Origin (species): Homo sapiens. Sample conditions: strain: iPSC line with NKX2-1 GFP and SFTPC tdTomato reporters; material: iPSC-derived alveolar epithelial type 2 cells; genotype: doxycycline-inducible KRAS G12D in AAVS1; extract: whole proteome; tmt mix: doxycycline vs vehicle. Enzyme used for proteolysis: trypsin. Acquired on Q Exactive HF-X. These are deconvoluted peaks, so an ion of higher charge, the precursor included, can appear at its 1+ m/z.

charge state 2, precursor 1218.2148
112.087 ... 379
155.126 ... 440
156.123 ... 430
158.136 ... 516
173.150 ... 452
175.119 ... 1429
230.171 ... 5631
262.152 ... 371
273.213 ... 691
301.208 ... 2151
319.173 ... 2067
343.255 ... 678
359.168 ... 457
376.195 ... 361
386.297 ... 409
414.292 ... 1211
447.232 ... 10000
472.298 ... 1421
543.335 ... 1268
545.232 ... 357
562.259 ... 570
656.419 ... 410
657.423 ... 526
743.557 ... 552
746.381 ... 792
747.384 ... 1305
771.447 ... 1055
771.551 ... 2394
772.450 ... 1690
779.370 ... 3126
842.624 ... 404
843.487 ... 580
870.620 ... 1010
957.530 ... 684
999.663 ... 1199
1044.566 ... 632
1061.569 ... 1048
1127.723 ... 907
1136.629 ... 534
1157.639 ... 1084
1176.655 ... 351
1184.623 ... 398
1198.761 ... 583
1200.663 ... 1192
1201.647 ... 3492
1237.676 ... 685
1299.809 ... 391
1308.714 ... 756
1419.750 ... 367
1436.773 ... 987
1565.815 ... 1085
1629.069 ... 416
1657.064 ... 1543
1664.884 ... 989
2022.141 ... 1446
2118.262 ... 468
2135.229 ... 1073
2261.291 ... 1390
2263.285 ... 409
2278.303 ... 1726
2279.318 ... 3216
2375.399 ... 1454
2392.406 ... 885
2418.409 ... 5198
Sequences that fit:
1) [TMT6plex]-AIK[TMT6plex]VEQATK[TMT6plex]PSFESGR - 99%
PTMs: a TMT 6/10/11-plex tag on the N-terminus, a TMT 6/10/11-plex tag on K3 and a TMT 6/10/11-plex tag on K9
Formula: C100[13C]12H186N25[15N]3O31
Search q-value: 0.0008
Protein match: RNA-binding motif protein, X chromosome (RBMX, P38159)
Location: 78-93
Species: Homo sapiens
Neutral mass: 2434.415 Da
Order taken from the database: P10-E13, S14-G15
Ion assignments: imm R-NH3 = 112.09, y1 = 175.12, whole tag = 230.17, a1 = 273.21, b1 = 301.21, y3 = 319.17, a2 = 386.30, b2 = 414.29, a3 = 743.56, b3 = 771.55, y7 = 779.37, a4 = 842.62, b4 = 870.62, b5 = 999.66, b6 = 1127.72, y8 = 1136.63, b7 = 1198.76, y9 = 1237.68, b8 = 1299.81, y10 = 1308.71, y11-NH3 = 1419.75, y11 = 1436.77, y12 = 1565.82, a9 = 1629.07, b9 = 1657.06, y13 = 1664.88, y14 = 2022.14, y15 = 2135.23